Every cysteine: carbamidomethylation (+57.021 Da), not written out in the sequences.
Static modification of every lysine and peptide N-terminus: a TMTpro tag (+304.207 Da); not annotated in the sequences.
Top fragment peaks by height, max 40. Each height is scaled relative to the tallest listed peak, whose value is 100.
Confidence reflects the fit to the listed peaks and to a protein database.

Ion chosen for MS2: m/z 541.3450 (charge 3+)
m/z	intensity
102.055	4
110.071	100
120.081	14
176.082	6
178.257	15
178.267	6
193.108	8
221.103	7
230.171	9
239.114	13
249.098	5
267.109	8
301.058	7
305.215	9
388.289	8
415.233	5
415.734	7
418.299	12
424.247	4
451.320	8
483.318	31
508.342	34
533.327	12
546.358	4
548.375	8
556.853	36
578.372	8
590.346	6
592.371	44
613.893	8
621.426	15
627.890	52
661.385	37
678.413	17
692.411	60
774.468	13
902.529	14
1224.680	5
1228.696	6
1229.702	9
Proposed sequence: LQDLQVLGK, 99%
Molecular formula: C61[13C]14H130N14[15N]4O20; Monoisotopic mass: 1621.0060 Da; Precursor error: +4.4 ppm; Cleavages seen: 8 of 8; Organism: Mus musculus; Measured neutral mass: 1621.013 Da
Peaks accounted for:
102.055	4	none
110.071	100	none
120.081	14	none
176.082	6	none
178.257	15	none
178.267	6	none
193.108	8	none
221.103	7	none
230.171	9	none
239.114	13	none
249.098	5	none
267.109	8	none
301.058	7	none
305.215	9	whole tag
388.289	8	none
415.233	5	none
415.734	7	none
418.299	12	b1
424.247	4	none
451.320	8	y1
483.318	31	none
508.342	34	y2
533.327	12	none
546.358	4	b2
548.375	8	none
556.853	36	none
578.372	8	none
590.346	6	none
592.371	44	none
613.893	8	none
621.426	15	y3
627.890	52	none
661.385	37	b3
678.413	17	none
692.411	60	none
774.468	13	b4
902.529	14	b5
1224.680	5	none
1228.696	6	none
1229.702	9	none

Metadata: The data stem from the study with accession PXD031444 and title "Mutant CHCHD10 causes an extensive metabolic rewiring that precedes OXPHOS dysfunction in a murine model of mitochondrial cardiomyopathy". Biological source: Mus musculus. Proteins were cut into peptides with trypsin. The fragmentation method was HCD, and the measurements were made on Orbitrap Fusion Lumos.